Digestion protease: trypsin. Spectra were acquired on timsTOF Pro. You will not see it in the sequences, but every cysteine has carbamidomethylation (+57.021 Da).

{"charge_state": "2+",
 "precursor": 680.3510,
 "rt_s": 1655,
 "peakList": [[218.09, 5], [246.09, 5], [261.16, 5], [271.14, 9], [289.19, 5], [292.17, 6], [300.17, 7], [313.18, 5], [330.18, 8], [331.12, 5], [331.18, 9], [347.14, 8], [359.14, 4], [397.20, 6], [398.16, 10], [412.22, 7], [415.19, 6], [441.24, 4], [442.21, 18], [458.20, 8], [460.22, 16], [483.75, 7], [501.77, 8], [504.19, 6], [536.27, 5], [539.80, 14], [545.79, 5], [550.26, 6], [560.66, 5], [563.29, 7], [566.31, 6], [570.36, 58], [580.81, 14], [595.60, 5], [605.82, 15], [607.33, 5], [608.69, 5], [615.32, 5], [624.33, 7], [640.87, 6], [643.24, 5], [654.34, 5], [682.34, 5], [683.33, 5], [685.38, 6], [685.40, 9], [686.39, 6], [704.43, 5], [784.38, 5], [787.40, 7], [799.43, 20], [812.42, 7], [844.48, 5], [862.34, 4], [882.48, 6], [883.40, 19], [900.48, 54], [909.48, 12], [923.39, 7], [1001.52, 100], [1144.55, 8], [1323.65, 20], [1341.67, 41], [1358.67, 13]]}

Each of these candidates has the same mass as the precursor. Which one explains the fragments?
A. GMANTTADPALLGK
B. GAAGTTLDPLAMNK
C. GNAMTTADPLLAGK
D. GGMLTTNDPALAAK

D, i.e. GGMLTTNDPALAAK.

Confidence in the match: 99%
Fragment ions: {"218.09": "a3+", "246.09": "b3+", "289.19": "y3+", "331.12": "internal-TND", "442.21": "b5-H2O+", "460.22": "b5+", "570.36": "y6+", "685.38": "y7+", "799.43": "y8+", "882.48": "y9-H2O+", "900.48": "y9+", "1001.52": "y10+"}